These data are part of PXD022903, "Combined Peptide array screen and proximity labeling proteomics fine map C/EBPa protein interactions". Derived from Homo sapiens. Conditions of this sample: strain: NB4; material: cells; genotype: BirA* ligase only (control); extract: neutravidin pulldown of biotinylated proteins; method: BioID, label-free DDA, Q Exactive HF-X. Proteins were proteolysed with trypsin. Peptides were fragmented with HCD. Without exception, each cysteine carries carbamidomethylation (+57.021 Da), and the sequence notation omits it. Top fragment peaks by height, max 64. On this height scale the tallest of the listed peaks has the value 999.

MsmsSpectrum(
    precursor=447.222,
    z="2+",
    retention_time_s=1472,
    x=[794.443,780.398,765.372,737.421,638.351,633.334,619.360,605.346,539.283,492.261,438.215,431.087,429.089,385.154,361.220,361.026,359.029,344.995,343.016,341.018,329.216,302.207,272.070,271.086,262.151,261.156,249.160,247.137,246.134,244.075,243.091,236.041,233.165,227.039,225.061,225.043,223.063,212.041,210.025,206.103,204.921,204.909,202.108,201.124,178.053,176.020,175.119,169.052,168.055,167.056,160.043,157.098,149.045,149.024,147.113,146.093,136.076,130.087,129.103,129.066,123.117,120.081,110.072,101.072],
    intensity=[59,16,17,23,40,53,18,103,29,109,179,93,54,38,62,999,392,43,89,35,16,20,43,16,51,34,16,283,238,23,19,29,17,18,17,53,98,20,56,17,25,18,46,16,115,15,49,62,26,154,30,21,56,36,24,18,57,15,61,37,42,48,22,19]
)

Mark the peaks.
y1 175.12
y2 262.15
y3 361.22
y4 492.26
y5 605.35
y6 765.37
b2-H2O 271.09
b2-NH3 272.07
b3-NH3 385.15
a1 101.07
p-H2O++ 438.22

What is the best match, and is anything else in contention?
QCLMVSR [near certain, 99%]

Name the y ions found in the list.
y1, y2, y3, y4, y5 and y6.

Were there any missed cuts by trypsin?
It has none.

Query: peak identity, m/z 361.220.
Peak at m/z 361.220, assigned y3: the last 3 residues (VSR), charge 1+.